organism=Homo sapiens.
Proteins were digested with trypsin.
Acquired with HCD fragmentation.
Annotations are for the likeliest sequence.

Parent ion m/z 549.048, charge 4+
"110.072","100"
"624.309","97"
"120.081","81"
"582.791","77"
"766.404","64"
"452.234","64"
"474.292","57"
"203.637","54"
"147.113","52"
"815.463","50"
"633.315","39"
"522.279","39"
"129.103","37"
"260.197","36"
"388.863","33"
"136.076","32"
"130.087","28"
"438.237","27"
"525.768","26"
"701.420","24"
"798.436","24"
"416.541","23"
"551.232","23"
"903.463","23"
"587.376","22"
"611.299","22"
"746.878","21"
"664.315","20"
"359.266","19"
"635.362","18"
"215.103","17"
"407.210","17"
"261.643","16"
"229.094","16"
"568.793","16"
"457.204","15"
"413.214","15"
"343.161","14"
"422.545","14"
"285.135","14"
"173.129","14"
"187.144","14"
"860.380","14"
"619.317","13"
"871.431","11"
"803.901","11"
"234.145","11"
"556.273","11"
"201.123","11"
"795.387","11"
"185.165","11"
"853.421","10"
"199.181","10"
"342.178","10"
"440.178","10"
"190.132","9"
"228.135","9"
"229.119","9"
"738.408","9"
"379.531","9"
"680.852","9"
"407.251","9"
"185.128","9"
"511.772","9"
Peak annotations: immonium H (110.072); immonium F (120.081); y1-H2O (129.103); y1-NH3 (130.087); y1 (147.113); DL-CO internal (201.123); DV internal (215.103); LN internal (228.135); NN internal (229.094); DL internal (229.119); y2 (260.197); b4++ (261.643); HF internal (285.135); LNN internal (342.178); NID internal (343.161); y3 (359.266); b9+++ (388.863); b3 (407.251); b10+++ (422.545); b7++ (452.234); NNID internal (457.204); y4 (474.292); b4 (522.279); b8++ (525.768); b9++ (582.791); y5 (587.376); b10-H2O++ (624.309); b10++ (633.315); b5 (635.362); b11-H2O++ (680.852); y6 (701.420); a6 (738.408); b12++ (746.878); b6 (766.404); b13-NH3++ (795.387); y7-NH3 (798.436); b13++ (803.901); y7 (815.463); b7 (903.463)
Peptide matches:
- RLHDLMHFNTLNNIDVIK - 99%
Mods: none; Molecular formula: C97H157N29O27S; Bond coverage: 15 of 17; Observed mass: 2192.163 Da; Residues the ladder does not order: R1-H3